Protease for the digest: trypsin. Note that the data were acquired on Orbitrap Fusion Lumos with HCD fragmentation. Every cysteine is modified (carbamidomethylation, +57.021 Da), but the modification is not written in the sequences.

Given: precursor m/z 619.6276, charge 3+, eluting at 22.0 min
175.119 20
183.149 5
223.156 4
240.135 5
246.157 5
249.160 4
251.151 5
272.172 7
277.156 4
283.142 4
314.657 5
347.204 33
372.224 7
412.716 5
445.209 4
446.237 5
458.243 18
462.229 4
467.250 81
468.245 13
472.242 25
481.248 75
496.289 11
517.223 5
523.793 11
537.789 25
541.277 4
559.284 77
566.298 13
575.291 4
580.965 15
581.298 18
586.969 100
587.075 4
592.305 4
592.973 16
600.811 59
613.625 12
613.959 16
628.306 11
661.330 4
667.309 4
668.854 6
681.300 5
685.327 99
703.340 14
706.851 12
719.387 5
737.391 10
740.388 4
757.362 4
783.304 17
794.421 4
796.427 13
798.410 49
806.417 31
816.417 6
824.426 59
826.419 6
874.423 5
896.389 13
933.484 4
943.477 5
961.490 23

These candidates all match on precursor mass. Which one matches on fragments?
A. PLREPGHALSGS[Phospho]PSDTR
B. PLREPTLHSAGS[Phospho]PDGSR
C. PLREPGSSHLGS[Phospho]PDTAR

Select C (PLREPGSSHLGS[Phospho]PDTAR).

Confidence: 99%
Fragment matches:
y1 175.119
a2 183.149
internal HL-CO 223.156
b4-NH3²⁺ 240.135
y2 246.157
internal HL 251.151
y6-H3PO4²⁺ 314.657
y3 347.204
b8²⁺ 412.716
y4-NH3 445.209
y4 462.229
y9-H3PO4²⁺ 468.245
b9-H2O²⁺ 472.242
b9²⁺ 481.248
b4 496.289
y9²⁺ 517.223
b10²⁺ 537.789
y5-H2O 541.277
y5 559.284
b11²⁺ 566.298
prec-H3PO4³⁺ 586.969
b12-H3PO4²⁺ 600.811
prec-H2O³⁺ 613.625
prec-NH3³⁺ 613.959
y6-H3PO4 628.306
y13²⁺ 681.300
y7-H3PO4 685.327
b14-H3PO4²⁺ 706.851
b7-H2O 719.387
b7 737.391
y7 783.304
a8 796.427
y8-H3PO4 798.410
b8-H2O 806.417
b8 824.426
y8 896.389
b9-H2O 943.477
b9 961.490